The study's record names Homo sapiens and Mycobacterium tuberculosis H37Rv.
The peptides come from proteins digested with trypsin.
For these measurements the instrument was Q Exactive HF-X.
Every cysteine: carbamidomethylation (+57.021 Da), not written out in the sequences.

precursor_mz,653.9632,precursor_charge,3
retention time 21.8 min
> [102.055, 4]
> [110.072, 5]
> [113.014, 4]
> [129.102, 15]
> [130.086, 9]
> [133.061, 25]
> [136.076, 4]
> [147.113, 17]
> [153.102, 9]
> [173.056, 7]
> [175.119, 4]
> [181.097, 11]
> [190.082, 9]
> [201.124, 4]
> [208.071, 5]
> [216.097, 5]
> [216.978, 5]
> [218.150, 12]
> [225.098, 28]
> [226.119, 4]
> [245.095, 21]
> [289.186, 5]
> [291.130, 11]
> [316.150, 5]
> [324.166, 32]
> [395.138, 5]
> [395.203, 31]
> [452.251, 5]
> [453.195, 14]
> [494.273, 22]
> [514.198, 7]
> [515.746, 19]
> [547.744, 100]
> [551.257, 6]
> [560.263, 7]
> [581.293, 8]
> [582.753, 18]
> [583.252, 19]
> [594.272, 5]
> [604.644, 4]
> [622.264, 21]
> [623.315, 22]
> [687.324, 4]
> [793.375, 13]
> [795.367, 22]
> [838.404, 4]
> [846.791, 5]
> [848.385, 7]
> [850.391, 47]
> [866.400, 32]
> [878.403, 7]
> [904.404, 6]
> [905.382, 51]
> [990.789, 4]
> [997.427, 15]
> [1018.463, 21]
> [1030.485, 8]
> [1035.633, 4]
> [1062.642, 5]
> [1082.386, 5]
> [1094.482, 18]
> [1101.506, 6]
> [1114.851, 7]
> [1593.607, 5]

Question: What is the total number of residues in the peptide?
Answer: Length: 19 residues.

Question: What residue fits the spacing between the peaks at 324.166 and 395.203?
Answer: Gap: 71.037 | Match: alanine (A) | Residue mass: 71.037

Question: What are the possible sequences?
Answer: SHVAVEDGAPM[Oxidation]GPDEYAAK, 99%

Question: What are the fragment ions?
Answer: 102.055 (immonium E); 110.072 (immonium H); 129.102 (y1-H2O); 130.086 (y1-NH3); 136.076 (immonium Y); 147.113 (y1); 173.056 (internal-DG); 201.124 (y2-NH3); 218.150 (y2); 225.098 (b2); 226.119 (internal-GAP); 245.095 (internal-PM[Oxidation]); 289.186 (y3); 324.166 (b3); 395.203 (b4); 452.251 (y4); 494.273 (b5); 514.198 (internal-PM[Oxidation]GPD); 515.746 (y10-CH4SO^2+); 547.744 (y10^2+); 581.293 (y5); 623.315 (b6); 793.375 (y7); 795.367 (b8); 838.404 (a9); 848.385 (b9-H2O); 850.391 (y8); 866.400 (b9); 997.427 (y9); 1030.485 (y10-CH4SO); 1094.482 (y10)

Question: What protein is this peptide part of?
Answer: Putative S-adenosyl-L-methionine-dependent methyltransferase Rv0281 (Rv0281, P9WFI9, Mycobacterium tuberculosis), residues 206 to 224.

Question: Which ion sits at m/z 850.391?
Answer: The peak at m/z 850.391 comes from y8, that is, the last 8 residues (GPDEYAAK), charge 1+.

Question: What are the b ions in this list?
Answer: b2, b3, b4, b5, b6, b8 and b9.

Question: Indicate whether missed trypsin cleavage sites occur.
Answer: None present.